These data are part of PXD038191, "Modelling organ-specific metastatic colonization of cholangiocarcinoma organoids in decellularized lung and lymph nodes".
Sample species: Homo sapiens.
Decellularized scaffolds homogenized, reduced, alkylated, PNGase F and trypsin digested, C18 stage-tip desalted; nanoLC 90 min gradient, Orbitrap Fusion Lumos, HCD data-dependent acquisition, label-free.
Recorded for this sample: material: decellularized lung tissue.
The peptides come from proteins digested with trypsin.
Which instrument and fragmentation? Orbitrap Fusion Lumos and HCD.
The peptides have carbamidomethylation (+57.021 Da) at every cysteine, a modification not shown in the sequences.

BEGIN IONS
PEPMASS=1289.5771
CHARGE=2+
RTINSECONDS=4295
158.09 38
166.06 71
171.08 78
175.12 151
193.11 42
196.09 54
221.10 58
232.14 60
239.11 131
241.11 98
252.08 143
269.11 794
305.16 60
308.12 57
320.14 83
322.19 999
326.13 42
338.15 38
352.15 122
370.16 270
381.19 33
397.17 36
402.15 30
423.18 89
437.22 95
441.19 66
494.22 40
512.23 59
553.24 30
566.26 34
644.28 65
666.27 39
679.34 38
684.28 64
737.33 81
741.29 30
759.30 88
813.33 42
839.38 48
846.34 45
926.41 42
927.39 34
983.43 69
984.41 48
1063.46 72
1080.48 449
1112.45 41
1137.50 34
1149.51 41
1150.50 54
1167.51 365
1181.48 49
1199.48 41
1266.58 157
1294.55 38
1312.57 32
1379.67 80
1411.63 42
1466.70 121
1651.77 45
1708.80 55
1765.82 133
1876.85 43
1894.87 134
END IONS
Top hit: MHTAAGDEGGGQSLVSPGSCLEDFR [99%]
Formula: C105H164N32O40S2
Calculated mass: 2577.1224 Da
Matched intensity: 84%
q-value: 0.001
Protein's organism: Homo sapiens
Precursor neutral mass: 2577.140 Da
Residues whose order the peaks leave open: M1-H2, G6-D7, G11-Q12
Peak identities:
  158.09 y1-NH3
  175.12 y1
  221.10 int(HT-H2O)
  239.11 int(HT)
  241.11 a2
  269.11 b2
  305.16 y2-NH3
  322.19 y2
  352.15 b3-H2O
  370.16 b3
  381.19 int(HTAA)
  402.15 int(PGSC)
  423.18 b4-H2O
  437.22 y3
  441.19 b4
  494.22 b5-H2O
  512.23 b5
  566.26 y4
  644.28 int(PGSCLE)
  666.27 b7-H2O
  679.34 y5
  684.28 b7
  813.33 b8
  839.38 y6
  926.41 y7
  983.43 y8
  1063.46 y9-NH3
  1080.48 y9
  1112.45 b12
  1149.51 y10-H2O
  1150.50 y10-NH3
  1167.51 y10
  1181.48 b13-H2O
  1199.48 b13
  1266.58 y11
  1294.55 b14-H2O
  1312.57 b14
  1379.67 y12
  1411.63 b15
  1466.70 y13
  1651.77 y15
  1708.80 y16
  1765.82 y17
  1876.85 y18-H2O
  1894.87 y18